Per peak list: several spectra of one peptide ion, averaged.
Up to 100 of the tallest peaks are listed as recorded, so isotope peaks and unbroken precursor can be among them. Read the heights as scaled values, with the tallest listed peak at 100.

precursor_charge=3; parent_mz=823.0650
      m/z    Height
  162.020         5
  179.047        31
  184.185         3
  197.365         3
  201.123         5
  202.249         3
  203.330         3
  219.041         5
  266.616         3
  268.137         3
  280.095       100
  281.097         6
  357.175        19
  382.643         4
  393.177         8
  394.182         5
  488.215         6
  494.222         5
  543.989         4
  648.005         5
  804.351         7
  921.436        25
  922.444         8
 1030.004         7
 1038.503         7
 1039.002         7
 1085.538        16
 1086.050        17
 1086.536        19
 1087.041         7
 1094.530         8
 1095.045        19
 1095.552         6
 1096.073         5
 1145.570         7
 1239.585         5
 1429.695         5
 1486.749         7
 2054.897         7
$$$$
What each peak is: 179.047 y(1) +C[Carbamidomethyl], 280.095 y(2) +T, 393.177 y(3) +I, 494.222 y(4) +T, 921.436 y(8), 357.175 b(3) +DIQ, 488.215 b(4) +M, 804.351 b(7) +TQS, 1094.530 b(21)²⁺, 1085.538 b(21)-H2O²⁺, 201.123 a(2), 281.097 y(2) M+1, 922.444 y(8) M+1, 1086.050 b(21)-H2O²⁺ M+1, 1086.536 b(21)-H2O²⁺ M+2, 1087.041 b(21)-H2O²⁺ M+3, 1095.045 b(21)²⁺ M+1, 1095.552 b(21)²⁺ M+2
Top hit: DIQMTQSPSTLSASVGDRVTITC[Carbamidomethyl] - good
PTMs: carbamidomethylation on C23
Formula: C100H171N29O39S2
Monoisotopic mass: 2466.1730 Da
Explained intensity: 75%

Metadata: The technique used to fragment the peptides was HCD.